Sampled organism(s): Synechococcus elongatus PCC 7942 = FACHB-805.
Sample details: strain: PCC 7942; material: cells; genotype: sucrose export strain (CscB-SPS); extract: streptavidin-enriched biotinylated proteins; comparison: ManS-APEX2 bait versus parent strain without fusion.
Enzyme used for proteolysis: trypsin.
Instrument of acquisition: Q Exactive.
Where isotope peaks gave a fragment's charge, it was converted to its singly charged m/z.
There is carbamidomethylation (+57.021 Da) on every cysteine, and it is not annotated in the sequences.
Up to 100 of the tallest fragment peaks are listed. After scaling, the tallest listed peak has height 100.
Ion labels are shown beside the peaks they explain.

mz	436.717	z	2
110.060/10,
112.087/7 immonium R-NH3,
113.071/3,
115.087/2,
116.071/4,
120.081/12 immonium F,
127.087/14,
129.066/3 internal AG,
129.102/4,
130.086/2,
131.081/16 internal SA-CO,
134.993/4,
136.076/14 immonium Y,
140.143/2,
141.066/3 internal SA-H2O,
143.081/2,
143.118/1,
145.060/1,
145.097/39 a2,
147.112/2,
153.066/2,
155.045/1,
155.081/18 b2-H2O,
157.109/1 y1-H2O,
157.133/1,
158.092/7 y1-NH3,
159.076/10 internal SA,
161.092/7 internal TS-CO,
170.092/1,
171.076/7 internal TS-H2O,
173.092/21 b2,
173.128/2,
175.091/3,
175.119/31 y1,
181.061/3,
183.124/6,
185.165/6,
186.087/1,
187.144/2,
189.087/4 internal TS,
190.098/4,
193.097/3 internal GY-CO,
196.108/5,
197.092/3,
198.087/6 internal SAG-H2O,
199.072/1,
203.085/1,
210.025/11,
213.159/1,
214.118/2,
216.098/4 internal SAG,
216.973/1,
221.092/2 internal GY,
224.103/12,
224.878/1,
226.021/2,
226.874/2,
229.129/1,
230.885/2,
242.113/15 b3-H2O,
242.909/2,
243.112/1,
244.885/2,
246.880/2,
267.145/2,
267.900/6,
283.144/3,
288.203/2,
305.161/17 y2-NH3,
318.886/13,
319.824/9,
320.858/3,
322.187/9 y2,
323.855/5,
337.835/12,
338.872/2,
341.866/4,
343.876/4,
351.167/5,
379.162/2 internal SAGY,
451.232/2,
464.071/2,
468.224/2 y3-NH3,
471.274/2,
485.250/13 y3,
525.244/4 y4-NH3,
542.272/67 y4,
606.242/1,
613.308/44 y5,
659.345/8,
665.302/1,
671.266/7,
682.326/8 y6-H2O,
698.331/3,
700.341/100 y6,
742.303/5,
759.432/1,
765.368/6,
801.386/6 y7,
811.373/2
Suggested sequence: ATSAGYFR
Est. probability: 99%
Also possible: nothing close
Modified residues: none
Chemical formula: C39H57N11O12
Theoretical neutral mass: 871.4188 Da
Explained intensity: 67%
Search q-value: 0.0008
Protein match: Phycobiliprotein ApcE (apcE, P28035)
Taxon: Synechococcus sp.
Observed mass: 871.419 Da